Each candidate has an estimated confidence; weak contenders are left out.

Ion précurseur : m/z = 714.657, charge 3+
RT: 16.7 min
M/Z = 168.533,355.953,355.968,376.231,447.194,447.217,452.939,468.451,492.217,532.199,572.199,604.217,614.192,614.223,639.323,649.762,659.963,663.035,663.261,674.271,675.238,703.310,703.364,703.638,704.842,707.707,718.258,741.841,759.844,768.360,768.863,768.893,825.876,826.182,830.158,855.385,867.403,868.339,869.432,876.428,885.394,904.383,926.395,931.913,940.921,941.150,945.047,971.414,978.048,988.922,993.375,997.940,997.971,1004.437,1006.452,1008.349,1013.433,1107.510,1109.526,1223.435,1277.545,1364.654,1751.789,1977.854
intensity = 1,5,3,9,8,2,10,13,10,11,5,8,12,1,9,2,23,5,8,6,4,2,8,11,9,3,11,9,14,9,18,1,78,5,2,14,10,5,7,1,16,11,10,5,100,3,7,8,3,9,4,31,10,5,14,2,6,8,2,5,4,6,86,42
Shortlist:
1. FNETDEEGLTHFMSEVEK (confidence 0.90)
Formula: C92H136N22O35S; Share of listed intensity explained: 54%
Marked peaks: 1107.510 -> y9 | 639.323 -> y11^2 | 768.360 -> y13^2 | 825.876 -> y14^2 | 1751.789 -> y15 | 940.921 -> y16^2 | 997.940 -> y17^2 | 492.217 -> b4 | 759.844 -> y13-NH3^2 | 867.403 -> y15-H2O^2 | 931.913 -> y16-H2O^2 | 988.922 -> y17-H2O^2 | 1977.854 -> b17-H2O | 447.194 -> MSEV internal

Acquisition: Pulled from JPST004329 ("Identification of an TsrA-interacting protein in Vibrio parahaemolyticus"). Recorded for this sample: organism: Vibrio parahaemolyticus; strain: RIMD2210633. Enzyme used for proteolysis: trypsin.